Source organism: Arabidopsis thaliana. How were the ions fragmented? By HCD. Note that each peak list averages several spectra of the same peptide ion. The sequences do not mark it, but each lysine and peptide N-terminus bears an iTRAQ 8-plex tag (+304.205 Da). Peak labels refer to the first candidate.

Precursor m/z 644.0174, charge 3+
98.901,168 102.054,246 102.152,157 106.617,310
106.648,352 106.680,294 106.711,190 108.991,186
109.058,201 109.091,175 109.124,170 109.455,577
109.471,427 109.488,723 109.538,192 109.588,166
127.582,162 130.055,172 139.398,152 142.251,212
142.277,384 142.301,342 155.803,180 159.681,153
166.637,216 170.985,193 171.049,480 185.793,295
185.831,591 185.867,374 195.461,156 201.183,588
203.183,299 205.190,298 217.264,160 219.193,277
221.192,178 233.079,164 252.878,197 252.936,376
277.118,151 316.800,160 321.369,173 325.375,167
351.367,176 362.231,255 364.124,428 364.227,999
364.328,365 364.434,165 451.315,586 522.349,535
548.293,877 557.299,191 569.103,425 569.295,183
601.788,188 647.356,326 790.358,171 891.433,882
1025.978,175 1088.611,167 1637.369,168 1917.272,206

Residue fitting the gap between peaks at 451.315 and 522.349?
The gap equals 71.034 and corresponds to alanine (A), which has a residue mass of 71.037.

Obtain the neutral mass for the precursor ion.
1929.030 Da, obtained as 3 × (m/z − 1.00728).

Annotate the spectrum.
451.315 → y1
522.349 → y2
362.231 → b1
548.293 → b3
647.356 → b4
891.433 → b6
569.295 → y7-17^2
102.054 → E immonium

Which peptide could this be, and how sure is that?
GGEVEDFEQLAK
How sure: 0.99

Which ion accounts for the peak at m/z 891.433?
mz=891.433; ion=b6; description=the first 6 residues (GGEVED), charge 1+

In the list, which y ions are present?
y1 and y2.